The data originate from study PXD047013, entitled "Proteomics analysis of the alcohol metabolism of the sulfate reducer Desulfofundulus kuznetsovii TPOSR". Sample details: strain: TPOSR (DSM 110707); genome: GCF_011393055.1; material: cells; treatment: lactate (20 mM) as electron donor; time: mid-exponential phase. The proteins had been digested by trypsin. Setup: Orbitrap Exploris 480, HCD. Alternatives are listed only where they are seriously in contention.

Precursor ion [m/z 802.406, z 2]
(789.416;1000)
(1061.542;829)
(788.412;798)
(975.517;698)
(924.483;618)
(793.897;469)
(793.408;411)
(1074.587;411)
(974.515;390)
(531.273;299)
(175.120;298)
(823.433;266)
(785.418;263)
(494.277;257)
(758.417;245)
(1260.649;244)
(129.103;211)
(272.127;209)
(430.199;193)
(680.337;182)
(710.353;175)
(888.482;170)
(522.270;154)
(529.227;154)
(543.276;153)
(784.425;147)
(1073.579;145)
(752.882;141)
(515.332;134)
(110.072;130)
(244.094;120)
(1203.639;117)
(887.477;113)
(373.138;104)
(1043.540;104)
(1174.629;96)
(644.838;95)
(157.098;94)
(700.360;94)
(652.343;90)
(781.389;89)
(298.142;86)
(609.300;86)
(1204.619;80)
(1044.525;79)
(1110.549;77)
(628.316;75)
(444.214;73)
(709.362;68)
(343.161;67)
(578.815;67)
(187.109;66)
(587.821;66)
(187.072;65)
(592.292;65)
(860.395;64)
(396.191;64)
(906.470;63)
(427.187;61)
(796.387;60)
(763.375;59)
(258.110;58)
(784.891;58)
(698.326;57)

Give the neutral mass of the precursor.
The neutral mass is 1602.797 Da, from (m/z − 1.00728) × 2.

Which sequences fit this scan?
VSENIHTLTDATFR
Probability: 0.90

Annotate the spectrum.
175.120 → y1
494.277 → y4
609.300 → y5
710.353 → y6
823.433 → y7
924.483 → y8
1061.542 → y9
531.273 → y9++
1174.629 → y10
587.821 → y10++
644.838 → y11++
709.362 → y12++
752.882 → y13++
187.109 → b2
430.199 → b4
543.276 → b5
680.337 → b6
781.389 → b7
1110.549 → b10
906.470 → y8-H2O
1043.540 → y9-H2O
1044.525 → y9-NH3
522.270 → y9-H2O++
578.815 → y10-H2O++
700.360 → y12-H2O++
298.142 → b3-H2O
763.375 → b7-H2O
652.343 → a6
793.408 → precursor-H2O++
793.897 → precursor-NH3++
187.072 → DA internal
244.094 → EN internal
444.214 → SENI internal
110.072 → imm(H)

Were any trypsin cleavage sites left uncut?
Missed sites: 0.

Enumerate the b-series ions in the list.
b2, b4, b5, b6, b7 and b10.